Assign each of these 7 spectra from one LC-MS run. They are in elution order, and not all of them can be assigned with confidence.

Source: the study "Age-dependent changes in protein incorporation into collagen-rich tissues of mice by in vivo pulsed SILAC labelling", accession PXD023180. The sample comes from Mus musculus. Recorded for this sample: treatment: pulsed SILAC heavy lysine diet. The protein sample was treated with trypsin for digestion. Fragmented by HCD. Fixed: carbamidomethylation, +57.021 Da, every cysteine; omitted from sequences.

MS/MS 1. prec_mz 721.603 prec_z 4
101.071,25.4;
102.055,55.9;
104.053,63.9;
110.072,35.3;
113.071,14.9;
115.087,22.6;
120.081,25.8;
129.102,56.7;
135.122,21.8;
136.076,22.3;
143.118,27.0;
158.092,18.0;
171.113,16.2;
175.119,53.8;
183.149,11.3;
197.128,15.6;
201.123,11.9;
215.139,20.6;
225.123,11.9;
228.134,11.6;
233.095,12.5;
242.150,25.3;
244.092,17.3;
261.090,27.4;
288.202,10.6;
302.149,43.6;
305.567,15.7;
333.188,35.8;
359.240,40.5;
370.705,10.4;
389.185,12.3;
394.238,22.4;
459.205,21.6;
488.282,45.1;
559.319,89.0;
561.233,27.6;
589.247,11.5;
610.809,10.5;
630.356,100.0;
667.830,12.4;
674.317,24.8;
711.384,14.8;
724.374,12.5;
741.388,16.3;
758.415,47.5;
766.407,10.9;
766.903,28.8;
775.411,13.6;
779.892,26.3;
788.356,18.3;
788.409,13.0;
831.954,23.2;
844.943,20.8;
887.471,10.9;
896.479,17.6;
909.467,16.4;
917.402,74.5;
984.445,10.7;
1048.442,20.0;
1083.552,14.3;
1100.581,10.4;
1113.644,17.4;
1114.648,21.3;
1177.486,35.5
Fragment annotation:
y1 +R: 175.119
y2 +I: 288.202
y3 +A: 359.240
y4 +E: 488.282
y5 +A: 559.319
y6 +A: 630.356
y7 +Q: 758.415
y10 +AN[+0.9840]R: 1100.581
b3 +KME: 389.185
b5 +GD: 561.233
b6 +L: 674.317
b7 +N: 788.356
b8 +E: 917.402
b8 2+: 459.205
b9 +M: 1048.442
b10 +E: 1177.486
b10 2+: 589.247
y1-NH3: 158.092
y7-NH3: 741.388
y7-H2O 2+: 370.705
y10-NH3: 1083.552
y11-NH3 2+: 610.809
y12-NH3 2+: 667.830
y13-NH3 2+: 724.374
y14-NH3 2+: 788.409
y15-NH3 2+: 844.943
y16-NH3 2+: 909.467
int(LN): 228.134
int(ME-CO): 233.095
int(IQ): 242.150
int(NE): 244.092
int(ME): 261.090
immonium Q: 101.071
immonium E: 102.055
immonium M: 104.053
immonium H: 110.072
Peptide call: KMEGDLNEMEIQLNHAN[+0.9840]RQAAEAIR picked at isotope +1 (0.55); alternatively KMEGDLNEMEIQLNHANRQ[+0.9840]AAEAIR picked at isotope +1 (0.15); alternatively KMEGDLNEMEIQLN[+0.9840]HANRQAAEAIR picked at isotope +1 (0.10); alternatively something else (0.20)
Observed mass: 2882.383 Da (M+1 peak)

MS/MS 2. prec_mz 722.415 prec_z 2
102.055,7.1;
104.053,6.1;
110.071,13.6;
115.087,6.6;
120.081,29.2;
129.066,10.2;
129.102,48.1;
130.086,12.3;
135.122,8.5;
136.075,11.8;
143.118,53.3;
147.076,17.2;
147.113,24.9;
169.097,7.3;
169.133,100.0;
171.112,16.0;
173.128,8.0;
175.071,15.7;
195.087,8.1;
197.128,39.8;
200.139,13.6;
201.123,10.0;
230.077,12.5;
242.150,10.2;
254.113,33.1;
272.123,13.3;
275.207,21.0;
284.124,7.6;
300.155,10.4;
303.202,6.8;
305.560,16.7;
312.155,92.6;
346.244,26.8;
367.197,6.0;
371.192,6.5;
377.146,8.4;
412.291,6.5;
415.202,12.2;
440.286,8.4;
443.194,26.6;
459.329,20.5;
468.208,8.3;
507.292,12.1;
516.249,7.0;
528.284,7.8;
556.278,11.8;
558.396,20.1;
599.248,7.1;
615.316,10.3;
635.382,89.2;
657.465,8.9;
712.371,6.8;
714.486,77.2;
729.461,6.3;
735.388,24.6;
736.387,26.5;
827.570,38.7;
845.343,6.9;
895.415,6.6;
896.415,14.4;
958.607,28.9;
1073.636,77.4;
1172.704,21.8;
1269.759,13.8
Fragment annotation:
y1 +K: 147.113
y2 +K: 275.207
y3 +A: 346.244
y4 +L: 459.329
y5 +V: 558.396
y6 +V: 657.465
y7 +G: 714.486
y8 +L: 827.570
y9 +M: 958.607
y10 +D: 1073.636
y11 +V: 1172.704
y12 +P: 1269.759
y12 2+: 635.382
b2 +SS: 175.071
b3 +P: 272.123
b4 +V: 371.192
y1-H2O: 129.102
y1-NH3: 130.086
b3-H2O: 254.113
b5-H2O: 468.208
b6-H2O: 599.248
a2: 147.076
int(LG-CO): 143.118
int(PV-CO): 169.133
int(LG): 171.112
int(PV): 197.128
int(AK): 200.139
int(PVD): 312.155
int(VLAK): 412.291
int(PVDM): 443.194
int(PVDML): 556.278
immonium M: 104.053
Peptide call: SSPVDMLGVVLAKK (0.99)
Matched intensity: 74%
Observed mass: 1442.815 Da
Termini: one end was not made by the enzyme

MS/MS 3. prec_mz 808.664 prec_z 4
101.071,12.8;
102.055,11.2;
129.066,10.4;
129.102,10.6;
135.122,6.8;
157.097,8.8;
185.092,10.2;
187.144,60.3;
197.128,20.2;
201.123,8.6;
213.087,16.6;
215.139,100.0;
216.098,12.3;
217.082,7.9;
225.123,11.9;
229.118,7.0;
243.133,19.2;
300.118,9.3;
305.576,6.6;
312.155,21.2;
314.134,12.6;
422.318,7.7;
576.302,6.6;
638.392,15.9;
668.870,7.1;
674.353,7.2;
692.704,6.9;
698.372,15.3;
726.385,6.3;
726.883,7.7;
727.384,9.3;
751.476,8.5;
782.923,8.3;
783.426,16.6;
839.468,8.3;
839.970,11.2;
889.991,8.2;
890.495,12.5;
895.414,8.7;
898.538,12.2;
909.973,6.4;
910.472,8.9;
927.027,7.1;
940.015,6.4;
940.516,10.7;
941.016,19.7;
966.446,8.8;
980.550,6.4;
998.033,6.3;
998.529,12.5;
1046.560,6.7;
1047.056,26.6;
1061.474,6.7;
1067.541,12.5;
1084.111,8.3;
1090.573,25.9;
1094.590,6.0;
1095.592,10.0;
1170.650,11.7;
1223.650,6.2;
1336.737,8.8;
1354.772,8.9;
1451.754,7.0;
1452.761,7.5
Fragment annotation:
y12 2+: 674.353
y16 2+: 909.973
y19 2+ +SDL: 1067.541
b6: 727.384
y1-H2O: 129.102
b8-H2O: 966.446
a1: 102.055
a2: 216.098
immonium Q: 101.071
y16 2+ M+1: 910.472
Peptide call: ENKNLQQEISDLTEQIAEGGKHIHELEK picked at isotope +1 (0.50); alternatively something else (0.50)
Observed mass: 3230.627 Da (M+1 peak)

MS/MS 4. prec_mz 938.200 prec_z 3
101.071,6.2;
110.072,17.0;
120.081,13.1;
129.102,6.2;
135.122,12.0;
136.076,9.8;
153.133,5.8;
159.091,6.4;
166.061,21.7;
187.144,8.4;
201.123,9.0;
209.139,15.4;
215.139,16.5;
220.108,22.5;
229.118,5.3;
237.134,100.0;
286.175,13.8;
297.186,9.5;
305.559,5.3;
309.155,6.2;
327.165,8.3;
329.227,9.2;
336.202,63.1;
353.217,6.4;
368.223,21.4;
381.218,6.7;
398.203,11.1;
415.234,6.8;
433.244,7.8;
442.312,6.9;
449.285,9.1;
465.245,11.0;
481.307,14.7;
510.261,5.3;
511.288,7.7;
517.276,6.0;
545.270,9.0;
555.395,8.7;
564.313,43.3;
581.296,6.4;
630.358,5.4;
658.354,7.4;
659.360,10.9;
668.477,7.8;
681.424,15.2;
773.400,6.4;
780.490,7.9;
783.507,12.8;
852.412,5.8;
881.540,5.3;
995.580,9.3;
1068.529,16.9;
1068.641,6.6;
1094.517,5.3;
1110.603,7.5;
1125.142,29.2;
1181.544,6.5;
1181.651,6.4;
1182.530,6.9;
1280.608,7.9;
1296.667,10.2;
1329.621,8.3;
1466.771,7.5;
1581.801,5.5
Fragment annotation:
y1 +K[+6.0201]: 153.133
y3 +GS: 297.186
y4 +A: 368.223
y5 +I: 481.307
y7 +TV: 681.424
y8 +V: 780.490
y9 +T: 881.540
y10 +N: 995.580
y11 +D: 1110.603
y12 +A: 1181.651
y13 +D: 1296.667
y15 +GL: 1466.771
y16 +D: 1581.801
y22 2+: 1125.142
b2 +VH: 237.134
b3 +V: 336.202
b4 +I: 449.285
b5 +D: 564.313
y1-H2O: 135.122
a2: 209.139
int(TV): 201.123
int(ID): 229.118
int(PPK[+6.0201]): 329.227
int(PPK[+6.0201]I): 442.312
int(HVID): 465.245
int(PPK[+6.0201]II): 555.395
int(PPK[+6.0201]IIL): 668.477
immonium H: 110.072
Peptide call: VHVIDPPK[+6.0201]IILDGLDADNTVTVIAGSK[+6.0201] (0.99)
Matched intensity: 59%
Observed mass: 2811.578 Da

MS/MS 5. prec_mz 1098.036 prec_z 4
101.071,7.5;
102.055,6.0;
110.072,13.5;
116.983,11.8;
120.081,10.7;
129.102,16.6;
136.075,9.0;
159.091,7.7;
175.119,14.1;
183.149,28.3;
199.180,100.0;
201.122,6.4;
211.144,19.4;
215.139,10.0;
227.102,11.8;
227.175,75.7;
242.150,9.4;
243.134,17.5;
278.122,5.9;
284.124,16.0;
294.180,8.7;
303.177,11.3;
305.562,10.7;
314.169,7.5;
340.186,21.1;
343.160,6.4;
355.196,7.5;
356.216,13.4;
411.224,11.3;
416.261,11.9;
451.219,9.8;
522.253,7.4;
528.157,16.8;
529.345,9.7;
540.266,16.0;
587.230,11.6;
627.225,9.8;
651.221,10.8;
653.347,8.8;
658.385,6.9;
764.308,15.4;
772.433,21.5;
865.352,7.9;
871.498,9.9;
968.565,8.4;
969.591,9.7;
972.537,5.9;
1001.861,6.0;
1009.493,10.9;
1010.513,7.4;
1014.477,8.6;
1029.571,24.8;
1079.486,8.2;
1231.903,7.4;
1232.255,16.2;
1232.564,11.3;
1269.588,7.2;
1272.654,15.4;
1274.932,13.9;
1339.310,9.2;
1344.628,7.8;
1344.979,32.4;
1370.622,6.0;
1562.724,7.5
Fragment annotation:
y1 +R: 175.119
y2 +Q: 303.177
y3 +L: 416.261
y4 +L: 529.345
y5 +E: 658.385
y6 +N: 772.433
y7 +V: 871.498
y8 +T: 972.537
y9 +G: 1029.571
y11 +NE: 1272.654
y23 2+: 1370.622
y27 2+: 1562.724
y32 3+: 1231.903
y33 3+ +E: 1274.932
y35 3+ +PL: 1344.979
b2 +LL: 227.175
b3 +E: 356.216
a2: 199.180
int(PL-CO): 183.149
int(TV): 201.122
int(PL): 211.144
int(LE-CO): 215.139
int(EP): 227.102
int(IQ): 242.150
int(LE): 243.134
int(LEA): 314.169
int(LEP): 340.186
int(VNE): 343.160
int(PLEA): 411.224
int(PLEAE): 540.266
int(PLEAEI): 653.347
immonium Q: 101.071
immonium E: 102.055
immonium F: 120.081
Peptide call: LLEPLEAEIQQGVN[+0.9840]LKEEDFNKDMSEDNEGTVNELLQR picked at isotope +1 (0.50); alternatively LLEPLEAEIQQGVNLKEEDFNKDMSEDNEGTVNELLQR picked at isotope +2 (0.25); alternatively LLEPLEAEIQQGVNLKEEDFN[+0.9840]KDMSEDNEGTVNELLQR picked at isotope +1 (0.05); alternatively something else (0.20)
The 1 Da shift has two readings: isotope or deamidation.
Observed mass: 4388.115 Da (M+1 peak)

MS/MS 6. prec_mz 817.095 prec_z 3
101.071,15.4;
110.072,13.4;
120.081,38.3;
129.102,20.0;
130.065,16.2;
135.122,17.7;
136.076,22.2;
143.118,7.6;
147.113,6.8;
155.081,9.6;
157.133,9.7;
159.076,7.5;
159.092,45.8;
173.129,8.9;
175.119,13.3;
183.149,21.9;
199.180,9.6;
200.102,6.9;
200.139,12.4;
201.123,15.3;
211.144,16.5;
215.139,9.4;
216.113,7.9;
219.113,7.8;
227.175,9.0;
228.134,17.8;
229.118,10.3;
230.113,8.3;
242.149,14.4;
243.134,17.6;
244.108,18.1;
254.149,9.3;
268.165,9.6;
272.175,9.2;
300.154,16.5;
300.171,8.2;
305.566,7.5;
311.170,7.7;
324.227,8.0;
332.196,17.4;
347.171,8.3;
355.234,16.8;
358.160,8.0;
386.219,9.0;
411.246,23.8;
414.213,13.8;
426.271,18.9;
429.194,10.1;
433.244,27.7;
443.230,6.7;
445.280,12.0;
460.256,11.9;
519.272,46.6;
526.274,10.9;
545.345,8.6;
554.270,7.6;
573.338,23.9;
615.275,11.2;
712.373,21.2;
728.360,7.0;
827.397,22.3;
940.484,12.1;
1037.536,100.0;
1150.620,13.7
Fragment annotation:
y1 +R: 175.119
y3 +HV: 411.246
y4 +D: 526.274
y6 +SV: 712.373
y7 +D: 827.397
y8 +L: 940.484
y9 +P: 1037.536
y9 2+: 519.272
y10 +I: 1150.620
b3 +ADL: 300.154
b4 +E: 429.194
b5 +W: 615.275
b6 +L: 728.360
a2: 159.076
int(GIG): 228.134
int(IPL): 324.227
int(DLE): 358.160
int(GIGW): 414.213
immonium H: 110.072
immonium W: 159.092
Peptide call: ADLEWLRGIGWIPLDSVDHVR picked at isotope +2 (0.90)
Matched intensity: 42%
Observed mass: 2448.263 Da (M+2 peak)

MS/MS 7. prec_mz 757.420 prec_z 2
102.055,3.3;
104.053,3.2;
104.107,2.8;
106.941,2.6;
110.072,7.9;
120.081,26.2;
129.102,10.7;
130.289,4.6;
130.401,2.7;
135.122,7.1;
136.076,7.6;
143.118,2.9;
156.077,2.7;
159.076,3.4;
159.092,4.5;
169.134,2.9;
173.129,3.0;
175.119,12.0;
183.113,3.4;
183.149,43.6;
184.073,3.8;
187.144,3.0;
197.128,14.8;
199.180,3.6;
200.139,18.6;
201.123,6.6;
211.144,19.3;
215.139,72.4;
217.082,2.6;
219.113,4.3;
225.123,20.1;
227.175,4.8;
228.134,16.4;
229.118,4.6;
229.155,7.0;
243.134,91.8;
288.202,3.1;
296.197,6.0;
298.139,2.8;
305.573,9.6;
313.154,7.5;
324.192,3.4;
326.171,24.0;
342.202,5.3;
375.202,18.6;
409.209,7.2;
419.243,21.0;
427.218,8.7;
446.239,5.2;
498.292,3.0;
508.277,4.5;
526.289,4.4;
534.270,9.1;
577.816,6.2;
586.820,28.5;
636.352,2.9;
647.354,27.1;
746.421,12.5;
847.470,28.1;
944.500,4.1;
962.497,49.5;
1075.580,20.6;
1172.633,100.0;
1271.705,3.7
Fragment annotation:
y1 +R: 175.119
y2 +L: 288.202
y3 +M: 419.243
y4 +D: 534.270
y5 +L: 647.354
y6 +V: 746.421
y7 +T: 847.470
y8 +D: 962.497
y9 +L: 1075.580
y10 +P: 1172.633
y10 2+: 586.820
y11 +V: 1271.705
y11 2+: 636.352
b2 +EL: 243.134
b3 +V: 342.202
y10-H2O 2+: 577.816
b2-H2O: 225.123
b3-H2O: 324.192
a1: 102.055
a2: 215.139
int(VP-CO): 169.134
int(TV-CO): 173.129
int(TV-H2O): 183.113
int(PL-CO): 183.149
int(VP): 197.128
int(TV): 201.123
int(PL): 211.144
int(DT): 217.082
int(LD): 229.118
int(PLD): 326.171
int(PLDT): 427.218
int(PLDTV): 526.289
immonium M: 104.053
Peptide call: ELVPLDTVLDMLR (0.99)
Matched intensity: 75%
Observed mass: 1512.825 Da
Termini: one end was not made by the enzyme